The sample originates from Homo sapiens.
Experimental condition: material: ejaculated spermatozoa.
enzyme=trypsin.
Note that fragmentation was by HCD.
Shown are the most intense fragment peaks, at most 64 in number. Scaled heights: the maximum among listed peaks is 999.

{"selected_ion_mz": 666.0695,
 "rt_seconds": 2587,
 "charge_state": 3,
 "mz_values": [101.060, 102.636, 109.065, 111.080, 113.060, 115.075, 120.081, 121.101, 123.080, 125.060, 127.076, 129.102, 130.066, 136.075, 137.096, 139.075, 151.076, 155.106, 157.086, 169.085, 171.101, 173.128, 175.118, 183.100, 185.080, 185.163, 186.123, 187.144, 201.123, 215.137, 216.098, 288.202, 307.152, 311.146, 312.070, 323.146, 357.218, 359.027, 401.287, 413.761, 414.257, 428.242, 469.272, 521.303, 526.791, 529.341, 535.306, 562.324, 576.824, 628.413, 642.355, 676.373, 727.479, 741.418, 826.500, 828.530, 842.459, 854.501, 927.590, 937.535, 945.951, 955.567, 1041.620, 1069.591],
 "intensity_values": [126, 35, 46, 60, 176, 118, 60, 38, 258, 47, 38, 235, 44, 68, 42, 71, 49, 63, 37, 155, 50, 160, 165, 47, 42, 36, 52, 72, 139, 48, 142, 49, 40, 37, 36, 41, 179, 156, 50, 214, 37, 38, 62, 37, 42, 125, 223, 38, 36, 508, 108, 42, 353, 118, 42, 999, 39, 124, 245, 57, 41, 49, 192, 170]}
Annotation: 175.12 (y1 +R) | 288.20 (y2 +L) | 401.29 (y3 +L) | 529.34 (y4 +Q) | 628.41 (y5 +V) | 727.48 (y6 +V) | 828.53 (y7 +T) | 927.59 (y8 +V) | 642.36 (b5) | 741.42 (b6 +V) | 854.50 (b7 +L) | 955.57 (b8 +T) | 1069.59 (b9 +N) | 535.31 (b9(2+)) | 937.54 (b8-H2O) | 469.27 (b8-H2O(2+)) | 526.79 (b9-NH3(2+)) | 676.37 (b12-NH3(2+)) | 173.13 (internal VT-CO) | 187.14 (internal LT-CO) | 201.12 (internal VT) | 215.14 (internal LT) | 216.10 (internal TN)
Putative IDs:
1. [+42.0106]-SKRDIVLTNVTVVQLLR - secure, 98%
Elemental formula: C88H158N26O26 | Theoretical neutral mass: 1995.1841 Da | Share of listed intensity explained: 56% | Source protein: Glyceraldehyde-3-phosphate dehydrogenase, testis-specific (GAPDHS, O14556) | Residues: 2-18 | Taxon: Homo sapiens